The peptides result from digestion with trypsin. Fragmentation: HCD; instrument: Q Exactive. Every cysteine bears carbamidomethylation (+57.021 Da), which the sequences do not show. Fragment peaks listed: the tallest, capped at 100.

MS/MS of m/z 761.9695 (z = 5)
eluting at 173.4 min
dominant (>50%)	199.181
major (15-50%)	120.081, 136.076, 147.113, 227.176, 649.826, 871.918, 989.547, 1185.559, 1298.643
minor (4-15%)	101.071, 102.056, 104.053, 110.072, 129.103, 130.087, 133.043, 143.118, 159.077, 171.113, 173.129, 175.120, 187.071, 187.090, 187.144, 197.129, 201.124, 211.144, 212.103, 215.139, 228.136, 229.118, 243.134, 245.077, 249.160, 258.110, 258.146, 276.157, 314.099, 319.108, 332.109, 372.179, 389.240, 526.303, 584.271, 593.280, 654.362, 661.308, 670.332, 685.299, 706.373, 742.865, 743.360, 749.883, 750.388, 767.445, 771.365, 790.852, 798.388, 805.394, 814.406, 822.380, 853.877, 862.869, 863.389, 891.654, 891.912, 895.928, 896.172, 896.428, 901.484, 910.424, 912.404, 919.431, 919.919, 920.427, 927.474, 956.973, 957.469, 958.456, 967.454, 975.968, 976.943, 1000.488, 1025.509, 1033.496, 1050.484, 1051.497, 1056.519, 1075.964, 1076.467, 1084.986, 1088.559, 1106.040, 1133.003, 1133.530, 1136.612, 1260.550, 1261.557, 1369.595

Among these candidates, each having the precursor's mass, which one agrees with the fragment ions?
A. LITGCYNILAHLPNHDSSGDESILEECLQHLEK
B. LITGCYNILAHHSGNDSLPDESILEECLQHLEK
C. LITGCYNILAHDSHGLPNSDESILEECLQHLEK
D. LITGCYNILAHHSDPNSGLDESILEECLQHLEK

Choose D, LITGCYNILAHHSDPNSGLDESILEECLQHLEK.

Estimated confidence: 0.99
Assigned peaks:
m/z 101.071: immonium Q
m/z 102.056: immonium E
m/z 110.072: immonium H
m/z 129.103: y(1)-H2O
m/z 130.087: y(1)-NH3
m/z 133.043: immonium C(cam)
m/z 136.076: immonium Y
m/z 143.118: int(GL-CO)
m/z 147.113: y(1)
m/z 159.077: int(TG)
m/z 171.113: int(GL)
m/z 173.129: int(SI-CO)
m/z 187.144: int(IT-CO)
m/z 197.129: int(IT-H2O)
m/z 199.181: a(2)
m/z 201.124: int(SI)
m/z 212.103: int(PN)
m/z 215.139: int(IT)
m/z 227.176: b(2)
m/z 228.136: int(NI)
m/z 229.118: int(LD)
m/z 243.134: int(LE)
m/z 245.077: int(DE)
m/z 258.146: y(2)-H2O
m/z 276.157: y(2)
m/z 314.099: int(DES-H2O)
m/z 319.108: int(TGC)
m/z 332.109: int(DES)
m/z 372.179: int(LEE)
m/z 389.240: y(3)
m/z 526.303: y(4)
m/z 584.271: int(PNSGLD)
m/z 593.280: y(9)++
m/z 649.826: y(10)++
m/z 654.362: y(5)
m/z 706.373: y(11)++
m/z 749.883: y(12)++
m/z 750.388: y(12)++ isotope
m/z 767.445: y(6)
m/z 798.388: b(14)++
m/z 805.394: y(13)-H2O++
m/z 814.406: y(13)++
m/z 822.380: b(7)
m/z 871.918: y(14)++
m/z 896.428: y(23)+++
m/z 927.474: y(7)
m/z 956.973: y(16)++
m/z 957.469: y(16)++ isotope
m/z 967.454: b(18)-NH3++
m/z 975.968: b(18)++
m/z 1000.488: y(17)++
m/z 1033.496: y(27)+++
m/z 1051.497: b(28)+++
m/z 1056.519: y(8)
m/z 1106.040: y(19)++
m/z 1185.559: y(9)
m/z 1298.643: y(10)